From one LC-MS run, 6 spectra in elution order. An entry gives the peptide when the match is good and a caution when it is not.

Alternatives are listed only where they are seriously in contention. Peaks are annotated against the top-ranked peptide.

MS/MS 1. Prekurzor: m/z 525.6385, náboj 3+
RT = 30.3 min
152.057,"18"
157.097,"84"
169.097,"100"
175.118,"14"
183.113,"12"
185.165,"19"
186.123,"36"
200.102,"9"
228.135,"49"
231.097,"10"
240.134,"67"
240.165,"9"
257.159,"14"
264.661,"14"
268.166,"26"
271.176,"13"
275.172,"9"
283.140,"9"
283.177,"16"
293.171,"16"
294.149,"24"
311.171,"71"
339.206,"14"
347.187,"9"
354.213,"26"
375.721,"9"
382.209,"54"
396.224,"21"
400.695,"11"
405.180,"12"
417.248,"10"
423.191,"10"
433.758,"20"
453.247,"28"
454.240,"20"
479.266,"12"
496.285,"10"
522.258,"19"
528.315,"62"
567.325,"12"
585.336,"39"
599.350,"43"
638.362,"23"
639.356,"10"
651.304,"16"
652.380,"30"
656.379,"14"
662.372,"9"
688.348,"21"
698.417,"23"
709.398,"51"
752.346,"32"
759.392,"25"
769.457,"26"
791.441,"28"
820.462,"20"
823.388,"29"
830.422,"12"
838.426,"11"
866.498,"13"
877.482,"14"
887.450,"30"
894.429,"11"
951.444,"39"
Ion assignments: y6+ at 528.315, y6++ at 264.661, y7+ +A at 599.350, y8+ +V at 698.417, y9+ +A at 769.457, y10+ +P at 866.498, y10++ at 433.758, b5+ at 496.285, b6+ +A at 567.325, b7+ +A at 638.362, b8+ +A at 709.398, b10+ +PA at 877.482, y3-H2O+ at 271.176, b4-NH3+ at 382.209, b5-NH3+ at 479.266, b5-NH3++ at 240.134, b7-NH3++ at 311.171, a3+ at 186.123, PAV internal at 268.166, AK[+57.0215]P internal at 354.213
ID: AAAK[+57.0215]PAAAPAVAPAAAAK, less likely; or [+57.0215]-AAAKPAAAPAVAPAAAAK, less likely
The doubt is over which residue is modified.
Precursor neutral mass: 1573.894 Da

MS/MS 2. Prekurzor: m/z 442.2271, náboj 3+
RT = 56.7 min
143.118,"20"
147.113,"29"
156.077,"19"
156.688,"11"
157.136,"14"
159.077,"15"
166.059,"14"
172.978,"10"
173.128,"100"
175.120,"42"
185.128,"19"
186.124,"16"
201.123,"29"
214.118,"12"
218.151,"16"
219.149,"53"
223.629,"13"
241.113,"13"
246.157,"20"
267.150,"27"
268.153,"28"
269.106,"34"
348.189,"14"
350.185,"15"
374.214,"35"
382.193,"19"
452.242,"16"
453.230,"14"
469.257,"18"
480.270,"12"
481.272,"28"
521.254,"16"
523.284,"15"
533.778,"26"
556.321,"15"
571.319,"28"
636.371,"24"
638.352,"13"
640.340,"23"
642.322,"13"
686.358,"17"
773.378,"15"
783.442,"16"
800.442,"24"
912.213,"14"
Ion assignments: y1+ +R at 175.120, y2+ +A at 246.157, y5+ +ET[-18.0106]L at 571.319, y6+ +D at 686.358, y7+ +S at 773.378, b2+ +MH at 269.106, b3+ +L at 382.193, b4+ +A at 453.230, a2+ at 241.113
ID: MHLAVSDET[-18.0106]LAR, about even; or MHLAVSDE[-18.0106]TLAR, less likely; or MHLAVSD[-18.0106]ETLAR, less likely
The doubt is over which residue is modified.
Precursor neutral mass: 1323.659 Da

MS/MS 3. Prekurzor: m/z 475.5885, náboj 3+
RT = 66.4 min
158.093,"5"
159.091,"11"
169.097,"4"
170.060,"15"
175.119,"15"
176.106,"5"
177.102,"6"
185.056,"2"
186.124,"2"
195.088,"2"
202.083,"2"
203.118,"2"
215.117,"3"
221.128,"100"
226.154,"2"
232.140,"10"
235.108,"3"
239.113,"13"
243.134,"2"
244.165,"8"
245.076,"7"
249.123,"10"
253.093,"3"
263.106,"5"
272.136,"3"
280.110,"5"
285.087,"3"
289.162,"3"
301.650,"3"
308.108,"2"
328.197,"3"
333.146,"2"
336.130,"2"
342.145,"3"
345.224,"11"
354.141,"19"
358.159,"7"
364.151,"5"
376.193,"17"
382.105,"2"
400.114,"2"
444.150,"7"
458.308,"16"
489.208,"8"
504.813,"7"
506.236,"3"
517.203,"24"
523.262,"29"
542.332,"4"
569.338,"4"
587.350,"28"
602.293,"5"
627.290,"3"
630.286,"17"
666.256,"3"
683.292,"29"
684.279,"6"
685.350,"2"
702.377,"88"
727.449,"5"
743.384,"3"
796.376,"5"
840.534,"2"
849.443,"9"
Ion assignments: y2+ +PK at 244.165, y5+ +ALN at 542.332, y6+ +K[+57.0215] at 727.449, y7+ +I at 840.534, y9++ +PA at 504.813, y2-H2O+ at 226.154, Imm-W at 159.091
ID: WDDPAIK[+57.0215]ALNPK, about even
Precursor neutral mass: 1423.744 Da

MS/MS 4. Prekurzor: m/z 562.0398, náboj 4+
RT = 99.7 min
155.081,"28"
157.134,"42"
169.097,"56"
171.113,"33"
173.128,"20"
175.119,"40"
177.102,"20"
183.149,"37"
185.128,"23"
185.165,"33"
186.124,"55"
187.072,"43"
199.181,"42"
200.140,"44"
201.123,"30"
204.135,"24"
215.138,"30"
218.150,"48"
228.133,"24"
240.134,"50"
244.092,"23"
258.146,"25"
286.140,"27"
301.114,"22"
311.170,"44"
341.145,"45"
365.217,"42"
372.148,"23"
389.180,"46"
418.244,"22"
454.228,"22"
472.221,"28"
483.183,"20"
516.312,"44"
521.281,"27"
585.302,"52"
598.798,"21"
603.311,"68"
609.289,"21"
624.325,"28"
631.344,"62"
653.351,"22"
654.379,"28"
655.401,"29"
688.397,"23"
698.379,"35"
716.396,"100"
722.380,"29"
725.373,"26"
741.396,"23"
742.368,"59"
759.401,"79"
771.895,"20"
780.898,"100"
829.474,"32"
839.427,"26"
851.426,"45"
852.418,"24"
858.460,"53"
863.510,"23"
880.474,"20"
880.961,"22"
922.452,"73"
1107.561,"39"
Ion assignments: y2+ +AK at 218.150, y3+ +F at 365.217, y5+ +ED at 609.289, y6+ +I at 722.380, y7+ +E at 851.426, y8+ +A at 922.452, y15++ at 880.961, y19+++ at 725.373, b7+ at 742.368, b8+ +P at 839.427, y2-H2O+ at 200.140, y2-NH3+ at 201.123, b12-H2O++ at 653.351
ID: ANGLEAK[+58.0055]PDQIKAEIEDFAK, less likely; or ANGLEAKPDQIK[+58.0055]AEIEDFAK, less likely
The doubt is over which residue is modified.
Precursor neutral mass: 2244.130 Da

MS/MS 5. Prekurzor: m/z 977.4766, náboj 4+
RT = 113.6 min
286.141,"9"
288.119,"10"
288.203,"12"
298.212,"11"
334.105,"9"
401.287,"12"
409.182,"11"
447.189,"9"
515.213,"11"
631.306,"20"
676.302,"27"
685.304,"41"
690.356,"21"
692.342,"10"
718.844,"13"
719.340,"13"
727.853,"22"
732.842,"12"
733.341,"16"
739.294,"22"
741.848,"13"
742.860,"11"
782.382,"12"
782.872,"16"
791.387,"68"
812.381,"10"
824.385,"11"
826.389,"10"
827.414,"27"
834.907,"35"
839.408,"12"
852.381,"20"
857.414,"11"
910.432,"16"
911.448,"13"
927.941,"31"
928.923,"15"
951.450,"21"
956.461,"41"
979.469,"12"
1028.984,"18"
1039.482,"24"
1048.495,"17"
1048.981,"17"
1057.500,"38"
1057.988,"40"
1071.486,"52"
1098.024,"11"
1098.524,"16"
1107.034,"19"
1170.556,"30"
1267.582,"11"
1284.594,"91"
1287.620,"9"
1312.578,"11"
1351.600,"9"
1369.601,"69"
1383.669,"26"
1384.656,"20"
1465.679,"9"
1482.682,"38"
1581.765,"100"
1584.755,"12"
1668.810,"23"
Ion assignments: y2+ +IR at 288.203, y3+ +L at 401.287, y5+ +C[+57.0215]E at 690.356, y6+ +H at 827.414, y7+ +E at 956.461, y8+ +D at 1071.486, y9+ +V at 1170.556, y10+ +N at 1284.594, y11+ +V at 1383.669, y11++ at 692.342, y12++ +T at 742.860, y14+ +SP at 1668.810, y14++ at 834.907, y16++ +GE at 927.941, y18++ +TT at 1028.984, y19++ +G at 1057.500, y20++ +V at 1107.034, b3+ +ALI at 298.212, b5+ +DW[+31.9898] at 631.306, b7+ +HA at 839.408, b8+ +A at 910.432, b9+ +E at 1039.482, b12+ +GTD at 1312.578, b13+ +G at 1369.601, b13++ at 685.304, b14+ +I at 1482.682, b14++ at 741.848, b15+ +V at 1581.765, b15++ at 791.387, y10-NH3+ at 1267.582, y13-NH3++ at 782.872, y14-NH3++ at 826.389, y19-H2O++ at 1048.495, y19-NH3++ at 1048.981, y20-H2O++ at 1098.024, y20-NH3++ at 1098.524, b13-H2O+ at 1351.600, b13-H2O++ at 676.302, b14-H2O++ at 732.842, b15-H2O++ at 782.382, DGI internal at 286.141, EGT internal at 288.119, DW[+31.9898] internal at 334.105, HAAE internal at 409.182, IDW[+31.9898] internal at 447.189, b14-H2O++ isotope at 733.341
ID: ALIDW[+31.9898]HAAEGTDGIVIVGTTGESPTVNVDEHC[+57.0215]ELIR, highly likely
Explained intensity: 80%
Bond coverage: 24 of 35
Precursor neutral mass: 3905.877 Da

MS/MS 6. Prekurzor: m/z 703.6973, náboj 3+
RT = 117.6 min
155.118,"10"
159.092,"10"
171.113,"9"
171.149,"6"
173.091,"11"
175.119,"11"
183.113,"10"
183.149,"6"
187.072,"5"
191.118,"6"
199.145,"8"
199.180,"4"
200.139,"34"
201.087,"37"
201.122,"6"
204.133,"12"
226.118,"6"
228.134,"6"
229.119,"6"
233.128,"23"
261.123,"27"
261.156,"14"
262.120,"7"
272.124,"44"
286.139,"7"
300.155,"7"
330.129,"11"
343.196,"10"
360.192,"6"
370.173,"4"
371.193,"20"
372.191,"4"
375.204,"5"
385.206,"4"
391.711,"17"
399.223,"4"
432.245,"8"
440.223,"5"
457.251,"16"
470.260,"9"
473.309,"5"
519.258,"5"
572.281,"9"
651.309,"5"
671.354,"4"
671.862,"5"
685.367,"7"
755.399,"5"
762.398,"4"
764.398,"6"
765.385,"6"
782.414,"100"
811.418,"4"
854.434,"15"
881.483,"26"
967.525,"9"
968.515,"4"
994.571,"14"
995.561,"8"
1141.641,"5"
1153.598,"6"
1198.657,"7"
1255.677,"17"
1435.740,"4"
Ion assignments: y2+ +GK at 204.133, y4+ +LN[+0.9840] at 432.245, y8+ at 854.434, y9+ +L at 967.525, y10+ +W at 1153.598, y13+ +GPQ at 1435.740, y15++ +VS at 811.418, b2+ +NL at 228.134, a2+ at 200.139, Imm-W at 159.092
ID: NLPYVSGPQWLGEHVLN[+0.9840]GK, highly likely
Explained intensity: 15%
Bond coverage: 8 of 18
Precursor neutral mass: 2108.070 Da

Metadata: Organism(s): Cupriavidus metallidurans CH34. The sample was digested using trypsin. The fragmentation method was HCD, and the measurements were made on Orbitrap Exploris 480.